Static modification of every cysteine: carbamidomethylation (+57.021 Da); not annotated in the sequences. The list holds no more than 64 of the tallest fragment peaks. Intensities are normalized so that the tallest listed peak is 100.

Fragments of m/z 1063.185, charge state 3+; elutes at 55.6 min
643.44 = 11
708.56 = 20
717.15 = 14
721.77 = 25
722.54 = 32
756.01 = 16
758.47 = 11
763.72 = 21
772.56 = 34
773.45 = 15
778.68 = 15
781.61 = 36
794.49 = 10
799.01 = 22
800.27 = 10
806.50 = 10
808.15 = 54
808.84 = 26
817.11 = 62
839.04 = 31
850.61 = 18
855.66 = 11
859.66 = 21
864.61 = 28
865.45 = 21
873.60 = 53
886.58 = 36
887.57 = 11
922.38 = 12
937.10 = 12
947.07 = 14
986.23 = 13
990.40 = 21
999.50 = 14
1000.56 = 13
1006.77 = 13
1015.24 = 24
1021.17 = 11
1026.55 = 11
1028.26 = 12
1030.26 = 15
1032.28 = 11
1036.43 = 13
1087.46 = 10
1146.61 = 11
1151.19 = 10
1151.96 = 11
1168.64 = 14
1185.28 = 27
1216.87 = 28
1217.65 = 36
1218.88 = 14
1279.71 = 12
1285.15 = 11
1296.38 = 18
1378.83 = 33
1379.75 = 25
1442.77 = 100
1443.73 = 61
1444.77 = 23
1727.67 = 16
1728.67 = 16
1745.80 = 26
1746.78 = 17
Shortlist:
* [+42.0106]-ENGFEHPSEVQHQALPQAM[+15.9949]LGADILAQAK - possible
Peak assignments: 643.44 (y6), 721.77 (y14²⁺), 758.47 (y7), 778.68 (y15²⁺), 781.61 (b13²⁺), 808.15 (b14-H2O²⁺), 817.11 (b14²⁺), 864.61 (b15-H2O²⁺), 873.60 (b15²⁺), 886.58 (y9), 887.57 (y9 isotope), 922.38 (b8-H2O or b16²⁺), 986.23 (b17²⁺), 999.50 (y10), 1146.61 (y11), 1151.96 (b20²⁺), 1216.87 (y23²⁺), 1217.65 (y12), 1285.15 (y24²⁺), 1296.38 (b11), 1442.77 (y14), 1443.73 (y14 isotope), 1745.80 (b15), 1746.78 (b15 isotope)

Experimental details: Sample from Trypanosoma cruzi Dm28c. Recorded for this sample: strain: Dm28c; treatment: pull-down bait TcSub2. The enzyme used for digestion was trypsin. Acquisition was done on LTQ Orbitrap XL ETD. MS2 resolution: low (0.5 m/z tolerance).